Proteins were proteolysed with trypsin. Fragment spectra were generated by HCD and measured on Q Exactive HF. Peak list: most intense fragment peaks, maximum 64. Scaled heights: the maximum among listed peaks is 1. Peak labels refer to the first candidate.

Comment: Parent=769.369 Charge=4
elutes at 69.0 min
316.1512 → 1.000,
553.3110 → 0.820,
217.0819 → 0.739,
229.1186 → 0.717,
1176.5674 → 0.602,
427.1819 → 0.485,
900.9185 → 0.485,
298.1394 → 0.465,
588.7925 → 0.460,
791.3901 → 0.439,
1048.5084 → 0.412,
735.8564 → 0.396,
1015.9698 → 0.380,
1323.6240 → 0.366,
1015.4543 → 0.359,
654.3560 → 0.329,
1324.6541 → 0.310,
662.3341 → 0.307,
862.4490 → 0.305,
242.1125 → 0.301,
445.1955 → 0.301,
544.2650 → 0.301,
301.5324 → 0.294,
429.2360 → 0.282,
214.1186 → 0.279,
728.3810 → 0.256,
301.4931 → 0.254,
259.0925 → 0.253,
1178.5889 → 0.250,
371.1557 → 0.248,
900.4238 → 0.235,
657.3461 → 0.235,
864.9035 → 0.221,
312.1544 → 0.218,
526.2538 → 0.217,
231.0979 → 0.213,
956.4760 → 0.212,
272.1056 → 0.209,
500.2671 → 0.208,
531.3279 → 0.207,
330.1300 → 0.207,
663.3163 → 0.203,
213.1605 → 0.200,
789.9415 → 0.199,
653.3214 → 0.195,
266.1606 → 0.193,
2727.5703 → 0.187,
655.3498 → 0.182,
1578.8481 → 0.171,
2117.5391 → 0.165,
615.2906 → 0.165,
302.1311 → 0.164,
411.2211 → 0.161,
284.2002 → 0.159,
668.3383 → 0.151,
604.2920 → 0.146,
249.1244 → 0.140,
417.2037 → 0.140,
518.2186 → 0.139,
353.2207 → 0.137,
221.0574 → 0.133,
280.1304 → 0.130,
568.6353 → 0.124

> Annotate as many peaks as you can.
553.3110 (y5); 654.3560 (y6); 862.4490 (y8); 1048.5084 (y10); 1176.5674 (y12); 588.7925 (y12 2+); 1323.6240 (y13); 662.3341 (y13 2+); 735.8564 (y14 2+); 864.9035 (y16 2+); 900.4238 (y17 2+); 1015.4543 (y19 2+); 229.1186 (b2); 316.1512 (b3); 445.1955 (b4); 544.2650 (b5); 657.3461 (b6); 728.3810 (b7); 266.1606 (y2-H2O); 653.3214 (y13-H2O 2+); 791.3901 (y15-H2O 2+); 298.1394 (b3-H2O); 427.1819 (b4-H2O); 526.2538 (b5-H2O); 213.1605 (int. VL); 217.0819 (int. SE); 231.0979 (int. TE); 259.0925 (int. EE); 330.1300 (int. EAE); 429.2360 (int. ISEV); 900.9185 (y17 2+ 13C)

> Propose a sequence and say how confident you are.
DISEVLAMSVTEAEEFFGAGEAHTPTAHK (prob. 0.99)

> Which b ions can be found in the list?
b2, b3, b4, b5, b6 and b7.